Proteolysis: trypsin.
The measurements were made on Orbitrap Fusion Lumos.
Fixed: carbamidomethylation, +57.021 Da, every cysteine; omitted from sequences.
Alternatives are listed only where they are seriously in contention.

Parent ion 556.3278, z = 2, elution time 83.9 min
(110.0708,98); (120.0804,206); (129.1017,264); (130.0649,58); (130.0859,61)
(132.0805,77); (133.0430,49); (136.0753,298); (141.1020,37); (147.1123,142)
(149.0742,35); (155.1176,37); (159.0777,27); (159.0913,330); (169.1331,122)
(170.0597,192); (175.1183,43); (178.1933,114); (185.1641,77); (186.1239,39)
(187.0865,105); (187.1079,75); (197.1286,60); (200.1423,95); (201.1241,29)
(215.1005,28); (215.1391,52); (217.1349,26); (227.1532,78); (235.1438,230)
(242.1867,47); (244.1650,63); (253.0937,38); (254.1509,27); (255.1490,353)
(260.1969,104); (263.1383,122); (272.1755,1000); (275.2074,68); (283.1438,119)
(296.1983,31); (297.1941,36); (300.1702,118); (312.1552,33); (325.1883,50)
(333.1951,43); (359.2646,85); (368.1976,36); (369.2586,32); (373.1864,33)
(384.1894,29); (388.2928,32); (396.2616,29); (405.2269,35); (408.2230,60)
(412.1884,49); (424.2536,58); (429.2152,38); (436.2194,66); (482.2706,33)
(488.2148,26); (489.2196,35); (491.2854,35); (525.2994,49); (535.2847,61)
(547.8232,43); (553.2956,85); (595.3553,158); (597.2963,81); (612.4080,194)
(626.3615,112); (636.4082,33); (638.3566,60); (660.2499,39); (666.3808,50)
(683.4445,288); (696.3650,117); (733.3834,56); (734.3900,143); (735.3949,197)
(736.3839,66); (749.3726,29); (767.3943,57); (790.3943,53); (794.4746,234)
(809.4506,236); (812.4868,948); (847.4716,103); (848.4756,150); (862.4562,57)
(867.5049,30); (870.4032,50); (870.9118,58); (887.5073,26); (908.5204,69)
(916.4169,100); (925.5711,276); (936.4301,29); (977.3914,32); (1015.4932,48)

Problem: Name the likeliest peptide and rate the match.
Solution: WIEAGPVVLK
Probability correct: 99%

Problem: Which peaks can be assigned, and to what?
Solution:
147.11 y1
260.20 y2
359.26 y3
612.41 y6
683.44 y7
812.49 y8
925.57 y9
300.17 b2
429.22 b3
129.10 y1-H2O
130.09 y1-NH3
242.19 y2-H2O
794.47 y8-H2O
272.18 a2
254.15 int GPV
296.20 int PVV
325.19 int AGPV
159.09 imm(W)

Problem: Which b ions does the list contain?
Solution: b2 and b3.

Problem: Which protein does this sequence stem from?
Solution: Inactive tyrosine-protein kinase 7 (PTK7, Q13308), residues 123 to 132.

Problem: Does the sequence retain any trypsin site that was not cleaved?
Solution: Missed sites: 0.

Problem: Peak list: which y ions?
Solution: y1, y2, y3, y6, y7, y8 and y9.